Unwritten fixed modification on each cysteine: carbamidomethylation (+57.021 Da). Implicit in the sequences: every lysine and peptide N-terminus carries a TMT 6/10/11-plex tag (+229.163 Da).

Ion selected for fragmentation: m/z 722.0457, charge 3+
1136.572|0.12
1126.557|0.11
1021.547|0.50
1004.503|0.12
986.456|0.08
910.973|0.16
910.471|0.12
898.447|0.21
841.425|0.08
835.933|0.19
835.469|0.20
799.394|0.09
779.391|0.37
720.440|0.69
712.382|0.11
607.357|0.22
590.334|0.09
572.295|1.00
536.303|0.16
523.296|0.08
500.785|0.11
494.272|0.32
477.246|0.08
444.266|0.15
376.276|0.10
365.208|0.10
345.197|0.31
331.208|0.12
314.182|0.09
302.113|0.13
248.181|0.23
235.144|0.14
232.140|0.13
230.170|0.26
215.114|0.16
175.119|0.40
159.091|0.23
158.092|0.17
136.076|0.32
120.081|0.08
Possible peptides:
1. DVEREGLDWDLIYVGR	0.99
Modifications: only the fixed ones
Theoretical neutral mass: 2163.1163 Da
Intensity explained: 86%
Cleavages seen: 12 of 15
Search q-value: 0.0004
Protein match: Procollagen galactosyltransferase 1 (COLGALT1, Q8NBJ5)
Location: 454-469
Species: Homo sapiens
Observed mass: 2163.115 Da
Stretches of unproven order: E3-R4, E5-L7
Assignments: 572.295 b8 2+ | 720.440 y6 | 1021.547 y8 | 175.119 y1 | 779.391 b11 2+ | 136.076 imm(Y) | 494.272 y4 | 345.197 b1 | 230.170 tag ion | 159.091 imm(W) | 607.357 y5 | 898.447 b6-NH3 | 835.469 y7 | 835.933 b12 2+ | 158.092 y1-NH3 | 910.973 y15 2+ 13C | 215.114 y2-NH3 | 444.266 b2 | 232.140 y2 | 302.113 internal DW | 910.471 y15 2+ | 1136.572 y9 | 331.208 y3 | 712.382 b4-NH3 | 1126.557 b8-NH3 | 365.208 b4 2+ | 314.182 y3-NH3 | 590.334 y5-NH3 | 477.246 y4-NH3 | 841.425 b5-NH3

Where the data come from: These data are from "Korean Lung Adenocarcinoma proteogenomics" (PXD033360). Organism: Homo sapiens. Experimental condition: material: lung tissue; clinical group: never-smoker lung adenocarcinoma without EGFR or ALK alteration; extract: tryptic peptides, high-pH reversed-phase fraction, global proteome; fraction: 2. The proteins were cleaved with trypsin. Instrument: Q Exactive, HCD.